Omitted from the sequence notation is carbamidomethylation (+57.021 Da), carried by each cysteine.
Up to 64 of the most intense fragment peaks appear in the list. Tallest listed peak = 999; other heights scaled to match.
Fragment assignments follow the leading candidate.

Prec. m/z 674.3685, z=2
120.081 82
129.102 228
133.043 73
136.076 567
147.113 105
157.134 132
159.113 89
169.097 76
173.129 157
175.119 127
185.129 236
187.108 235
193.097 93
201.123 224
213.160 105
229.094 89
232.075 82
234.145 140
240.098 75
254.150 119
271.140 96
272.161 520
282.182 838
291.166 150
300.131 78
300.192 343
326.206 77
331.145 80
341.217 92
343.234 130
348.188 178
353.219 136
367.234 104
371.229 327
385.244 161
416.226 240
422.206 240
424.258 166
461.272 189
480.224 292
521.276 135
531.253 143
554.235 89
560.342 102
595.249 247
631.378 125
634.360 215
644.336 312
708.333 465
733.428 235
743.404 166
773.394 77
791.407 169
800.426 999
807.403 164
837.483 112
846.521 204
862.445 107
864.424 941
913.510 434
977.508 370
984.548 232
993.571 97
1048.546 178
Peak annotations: a2 at 159.11 | b2-H2O at 169.10 | y1 at 175.12 | b2 at 187.11 | internal SLA-H2O at 254.15 | internal SLA at 272.16 | b3-H2O at 282.18 | b3 at 300.19 | internal ALGV at 341.22 | a4 at 343.23 | b4-H2O at 353.22 | b4 at 371.23 | internal SLAL at 385.24 | y4-CH4SO at 416.23 | y4 at 480.22 | y5-CH4SO at 531.25 | y5 at 595.25 | y6-CH4SO at 644.34 | y6 at 708.33 | y7-CH4SO at 743.40 | y8-CH4SO at 800.43 | y7 at 807.40 | y8 at 864.42 | y9-CH4SO at 913.51 | y9 at 977.51 | y10-CH4SO at 984.55 | y10 at 1048.55
Sequence: VSLALGVLDSM[+15.9949]AR [0.99]
PTMs: oxidation on M11
Formula: C57H102N16O19S
Precursor error: -0.3 ppm
Cleavages seen: 9 of 12
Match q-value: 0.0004
Stretches of unproven order: V1-S2, S10-A12

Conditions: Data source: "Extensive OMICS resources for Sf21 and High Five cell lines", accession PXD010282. The study's record names Spodoptera frugiperda and Trichoplusia ni. Conditions of this sample: strain: Sf21; material: cells; extract: tryptic peptides, high pH reversed-phase prefractionated; method: MaxQuant Andromeda peak list, HCD FTMS. The sample was digested using trypsin. Where isotope peaks gave a fragment's charge, it was converted to its singly charged m/z.